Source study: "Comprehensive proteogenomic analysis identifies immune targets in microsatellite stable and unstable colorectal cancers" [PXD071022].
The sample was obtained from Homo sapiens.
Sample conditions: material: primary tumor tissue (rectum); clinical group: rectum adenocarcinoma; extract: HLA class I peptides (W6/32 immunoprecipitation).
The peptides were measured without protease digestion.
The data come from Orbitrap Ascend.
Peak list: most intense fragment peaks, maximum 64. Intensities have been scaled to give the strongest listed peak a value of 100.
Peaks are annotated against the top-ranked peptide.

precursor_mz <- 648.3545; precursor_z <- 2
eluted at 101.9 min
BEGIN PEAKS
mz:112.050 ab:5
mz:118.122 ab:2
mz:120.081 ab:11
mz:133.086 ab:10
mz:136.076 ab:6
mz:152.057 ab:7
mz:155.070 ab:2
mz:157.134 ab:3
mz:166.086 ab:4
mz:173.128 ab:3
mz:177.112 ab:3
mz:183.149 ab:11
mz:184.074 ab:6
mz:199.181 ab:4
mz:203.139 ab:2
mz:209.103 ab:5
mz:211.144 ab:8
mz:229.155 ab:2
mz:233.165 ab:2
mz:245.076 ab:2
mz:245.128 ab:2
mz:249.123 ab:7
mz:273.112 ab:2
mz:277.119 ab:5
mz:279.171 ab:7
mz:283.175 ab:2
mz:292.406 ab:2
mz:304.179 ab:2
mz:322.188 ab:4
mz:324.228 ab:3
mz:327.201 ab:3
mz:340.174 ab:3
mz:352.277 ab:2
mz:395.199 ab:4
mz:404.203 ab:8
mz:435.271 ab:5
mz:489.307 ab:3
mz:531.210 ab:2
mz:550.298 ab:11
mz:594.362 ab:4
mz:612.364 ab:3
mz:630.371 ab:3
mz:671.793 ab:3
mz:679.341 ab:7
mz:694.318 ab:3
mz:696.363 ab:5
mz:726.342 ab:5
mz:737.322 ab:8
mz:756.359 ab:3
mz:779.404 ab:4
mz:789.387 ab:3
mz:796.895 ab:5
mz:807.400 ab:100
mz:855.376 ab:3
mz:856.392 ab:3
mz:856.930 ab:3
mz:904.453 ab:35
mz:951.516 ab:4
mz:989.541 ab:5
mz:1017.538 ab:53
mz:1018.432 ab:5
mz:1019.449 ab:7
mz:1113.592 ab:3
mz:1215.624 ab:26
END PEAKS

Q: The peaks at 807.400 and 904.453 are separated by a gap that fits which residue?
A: Difference 97.053, in line with proline (P) (residue mass 97.053).

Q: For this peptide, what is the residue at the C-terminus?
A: F (phenylalanine).

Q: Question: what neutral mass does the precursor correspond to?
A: 1294.694 Da, calculated as (m/z − 1.00728) × 2.

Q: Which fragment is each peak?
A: {"y1 +F": 166.086, "y2 +I": 279.171, "y4 +PL": 489.307, "b2 +HA": 209.103, "b3 +I": 322.188, "b4 +I": 435.271, "b5 +D": 550.298, "b6 +E": 679.341, "b6(2+)": 340.174, "b7 +Q": 807.400, "b7(2+)": 404.203, "b8 +P": 904.453, "b9 +L": 1017.538, "b3-H2O": 304.179, "b7-H2O": 789.387, "b7-H2O(2+)": 395.199, "b10-NH3": 1113.592, "a7": 779.404, "a9": 989.541, "int(PL-CO)": 183.149, "int(PL)": 211.144, "int(DE)": 245.076, "int(PLI)": 324.228, "imm. F": 120.081}

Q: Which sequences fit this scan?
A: HAIIDEQPLIF
How sure: high, 99%

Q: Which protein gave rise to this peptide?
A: LIM and senescent cell antigen-like-containing domain protein 1 (LIMS1, P48059), residues 139 to 149.

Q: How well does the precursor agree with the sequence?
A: A theoretical m/z of 648.3533 puts the error at +1.8 ppm.

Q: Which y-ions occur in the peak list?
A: y1, y2 and y4.

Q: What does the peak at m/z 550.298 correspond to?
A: The ion at m/z 550.298 is b5, corresponding to the first 5 residues (HAIID), charge 1+.